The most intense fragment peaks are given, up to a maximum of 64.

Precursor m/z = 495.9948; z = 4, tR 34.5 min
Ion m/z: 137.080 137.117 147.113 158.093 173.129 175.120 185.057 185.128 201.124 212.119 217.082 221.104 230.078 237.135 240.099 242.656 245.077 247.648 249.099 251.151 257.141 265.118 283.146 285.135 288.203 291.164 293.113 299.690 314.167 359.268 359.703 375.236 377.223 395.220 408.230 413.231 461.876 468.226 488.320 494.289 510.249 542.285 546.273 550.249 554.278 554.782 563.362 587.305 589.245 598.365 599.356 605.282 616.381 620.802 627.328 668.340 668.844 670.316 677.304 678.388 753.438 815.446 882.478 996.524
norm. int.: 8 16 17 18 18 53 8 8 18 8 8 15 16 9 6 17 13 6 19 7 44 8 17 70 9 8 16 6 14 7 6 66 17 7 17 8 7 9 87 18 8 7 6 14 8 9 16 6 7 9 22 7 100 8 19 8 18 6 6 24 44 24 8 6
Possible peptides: {"HFKVDNDENEHQLSLR": 0.99}
Mods: none
Molecular formula: C84H129N27O29
Calculated monoisotopic mass: 1979.9450 Da
Precursor error: +2.6 ppm
Share of listed intensity explained: 66%
Taxon: Homo sapiens
Matched peaks: 175.120 is y1 | 288.203 is y2 | 375.236 is y3 | 488.320 is y4 | 616.381 is y5 | 753.438 is y6 | 377.223 is y6^2 | 882.478 is y7 | 996.524 is y8 | 620.802 is y10^2 | 285.135 is b2 | 413.231 is b3 | 627.328 is b5 | 314.167 is b5^2 | 550.249 is b9^2 | 158.093 is y1-NH3 | 598.365 is y5-H2O | 599.356 is y5-NH3 | 299.690 is y5-H2O^2 | 554.278 is y9-H2O^2 | 395.220 is b3-H2O | 494.289 is b4-H2O | 247.648 is b4-H2O^2 | 257.141 is a2 | 173.129 is int. LS-CO | 201.124 is int. LS | 217.082 is int. DE-CO | 230.078 is int. DN | 245.077 is int. DE | 554.782 is y9-H2O^2 13C

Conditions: Sample species: Homo sapiens. Sample conditions: material: cultured colon cancer cells; method: Q Exactive LC-MS/MS. Fragmentation was done with HCD.